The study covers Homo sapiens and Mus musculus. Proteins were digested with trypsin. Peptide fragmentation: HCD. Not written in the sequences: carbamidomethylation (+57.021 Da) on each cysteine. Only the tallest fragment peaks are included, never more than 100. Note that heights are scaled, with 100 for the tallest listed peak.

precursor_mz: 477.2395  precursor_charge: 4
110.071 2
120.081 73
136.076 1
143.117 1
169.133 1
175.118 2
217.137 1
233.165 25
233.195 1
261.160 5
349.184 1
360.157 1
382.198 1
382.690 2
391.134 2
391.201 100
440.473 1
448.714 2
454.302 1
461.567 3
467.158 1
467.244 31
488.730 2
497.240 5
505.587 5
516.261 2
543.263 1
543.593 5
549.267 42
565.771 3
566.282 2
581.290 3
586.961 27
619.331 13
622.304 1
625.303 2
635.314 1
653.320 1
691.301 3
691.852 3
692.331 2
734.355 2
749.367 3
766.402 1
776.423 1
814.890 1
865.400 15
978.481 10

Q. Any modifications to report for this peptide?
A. No, none.

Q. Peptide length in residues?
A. A total of 15 residues.

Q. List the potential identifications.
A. FLMDLRHPDFRESSR [99%]

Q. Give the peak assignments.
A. 175.118 y1+, 349.184 y3+, 391.201 y6++, 448.714 y7++, 497.240 y8++, 565.771 y9++, 467.244 y11+++, 505.587 y12+++, 549.267 y13+++, 586.961 y14+++, 440.473 y14++++, 261.160 b2+, 382.198 y6-H2O++, 382.690 y6-NH3++, 488.730 y8-NH3++, 635.314 y10-NH3++, 691.852 y11-NH3++, 749.367 y12-NH3++, 814.890 y13-NH3++, 233.165 a2+, 360.157 internal LMD, 516.261 internal MDLR, 110.071 immonium H, 120.081 immonium F